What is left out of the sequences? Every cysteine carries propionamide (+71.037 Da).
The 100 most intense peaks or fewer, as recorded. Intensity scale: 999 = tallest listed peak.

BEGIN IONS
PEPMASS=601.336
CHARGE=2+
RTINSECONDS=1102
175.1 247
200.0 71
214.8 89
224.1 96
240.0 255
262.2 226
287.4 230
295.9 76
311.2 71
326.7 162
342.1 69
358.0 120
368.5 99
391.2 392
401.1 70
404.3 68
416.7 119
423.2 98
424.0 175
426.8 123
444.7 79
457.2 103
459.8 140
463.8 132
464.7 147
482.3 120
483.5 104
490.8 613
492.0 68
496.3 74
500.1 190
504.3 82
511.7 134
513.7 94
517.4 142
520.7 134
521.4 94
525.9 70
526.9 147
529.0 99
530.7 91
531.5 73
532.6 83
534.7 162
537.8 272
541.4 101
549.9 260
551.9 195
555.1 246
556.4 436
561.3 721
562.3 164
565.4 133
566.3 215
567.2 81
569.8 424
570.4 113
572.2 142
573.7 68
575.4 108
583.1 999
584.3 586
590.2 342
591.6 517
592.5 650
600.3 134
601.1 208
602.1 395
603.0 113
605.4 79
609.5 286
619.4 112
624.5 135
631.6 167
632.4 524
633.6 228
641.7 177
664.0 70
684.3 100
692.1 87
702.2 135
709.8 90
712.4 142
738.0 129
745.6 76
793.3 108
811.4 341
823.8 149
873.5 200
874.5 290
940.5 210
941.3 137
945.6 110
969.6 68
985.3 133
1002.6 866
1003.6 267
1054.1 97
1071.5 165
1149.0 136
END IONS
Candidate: AKEQLAAVESR
Match confidence: 0.90
Modified residues: none
Calculated monoisotopic mass: 1200.6463 Da
Explained intensity: 29%
Bonds covered: 9 of 10
From protein: ATP synthase subunit b (atpF, A0ABQ0ECP7)
Position in protein: 88-98
Protein's organism: Desulfovibrio falkowii
Precursor neutral mass: 1200.657 Da
Fragment annotation:
m/z 175.1: y1
m/z 262.2: y2
m/z 391.2: y3
m/z 561.3: y5
m/z 632.4: y6
m/z 745.6: y7
m/z 873.5: y8
m/z 1002.6: y9
m/z 457.2: b4
m/z 570.4: b5
m/z 712.4: b7
m/z 811.4: b8
m/z 940.5: b9
m/z 311.2: b3-H2O
m/z 592.5: prec-H2O++
m/z 562.3: y5 iso1
m/z 633.6: y6 iso1
m/z 941.3: b9 iso1
m/z 1003.6: y9 iso1

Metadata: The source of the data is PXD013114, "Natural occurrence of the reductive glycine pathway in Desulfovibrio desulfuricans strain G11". Sample: Desulfovibrio falkowii. Tests whether Desulfovibrio desulfuricans strain G11 fixes CO2 through the reductive glycine pathway. Label-free proteomes of cells grown autotrophically (H2/CO2/sulphate) were compared with cells grown heterotrophically with added acetate (acetate/H2/CO2/sulphate), in biological replicates; only two heterotrophic runs are in this set. Conditions of this sample: strain: G11 (DSM 7057); material: cells; medium: heterotrophic (acetate/H2/CO2/sulphate); time: late exponential phase. Enzymatic digestion was performed using trypsin. Fragmentation: CID; instrument: LTQ Orbitrap. Fragment m/z values are accurate only to about 0.5.